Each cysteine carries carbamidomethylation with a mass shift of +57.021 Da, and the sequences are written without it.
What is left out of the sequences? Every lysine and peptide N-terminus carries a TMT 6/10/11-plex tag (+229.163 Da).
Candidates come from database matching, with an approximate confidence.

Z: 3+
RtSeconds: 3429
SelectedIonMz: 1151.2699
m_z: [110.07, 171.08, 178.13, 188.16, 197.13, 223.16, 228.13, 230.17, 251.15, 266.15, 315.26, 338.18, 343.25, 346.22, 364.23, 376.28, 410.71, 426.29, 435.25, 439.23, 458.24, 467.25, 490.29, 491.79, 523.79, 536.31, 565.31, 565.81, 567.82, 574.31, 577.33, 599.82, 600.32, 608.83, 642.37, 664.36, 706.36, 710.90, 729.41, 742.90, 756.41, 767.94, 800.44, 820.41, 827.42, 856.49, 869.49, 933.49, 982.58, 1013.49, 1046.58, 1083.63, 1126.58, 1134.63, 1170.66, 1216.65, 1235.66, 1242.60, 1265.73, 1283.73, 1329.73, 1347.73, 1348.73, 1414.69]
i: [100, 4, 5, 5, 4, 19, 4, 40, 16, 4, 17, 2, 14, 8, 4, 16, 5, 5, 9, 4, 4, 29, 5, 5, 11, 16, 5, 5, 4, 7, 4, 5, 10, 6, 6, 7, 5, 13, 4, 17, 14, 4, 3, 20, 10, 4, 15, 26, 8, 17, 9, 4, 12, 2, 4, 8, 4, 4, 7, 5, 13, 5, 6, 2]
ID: IM[Oxidation]SENLLTSIHILNVDTADIGEYQCK
Confidence in the match: 0.99
Also possible: nothing close
Precursor mass error: +2.8 ppm
Intensity explained: 73%
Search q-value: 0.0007
From protein: Titin (Ttn, A2ASS6)
Residues: 8335-8360
Organism: Mus musculus
Precursor neutral mass: 3450.788 Da
Peak labels: [(376.28, "y1"), (536.31, "y2"), (664.36, "y3"), (827.42, "y4"), (1013.49, "y6"), (1126.58, "y7"), (343.25, "b1"), (490.29, "b2"), (577.33, "b3"), (706.36, "b4"), (820.41, "b5"), (933.49, "b6"), (1046.58, "b7"), (1347.73, "b10"), (742.90, "b11++"), (426.29, "b2-CH4SO"), (642.37, "b4-CH4SO"), (756.41, "b5-CH4SO"), (869.49, "b6-CH4SO"), (982.58, "b7-CH4SO"), (1083.63, "b8-CH4SO"), (1170.66, "b9-CH4SO"), (1216.65, "b9-H2O"), (1283.73, "b10-CH4SO"), (1329.73, "b10-H2O"), (315.26, "a1"), (223.16, "internal-IH-CO"), (228.13, "internal-NL"), (251.15, "internal-IH"), (338.18, "internal-SIH"), (364.23, "internal-IHI"), (439.23, "internal-TSIH"), (110.07, "immonium H"), (230.17, "whole tag"), (1348.73, "b10 iso1")]

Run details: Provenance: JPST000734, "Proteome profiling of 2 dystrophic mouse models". Sample organism: Mus musculus. The sample: strain: C57BL/6 background; material: tibialis anterior muscle; health: mixed: healthy and Duchenne muscular dystrophy models; time: 80 weeks of age; multiplexed genotypes: wild type, mdx, mdx52 (3 mice each); fraction: IEF fraction 39. Enzymatic digestion was performed using trypsin. Instrument: Q Exactive; fragmentation: HCD.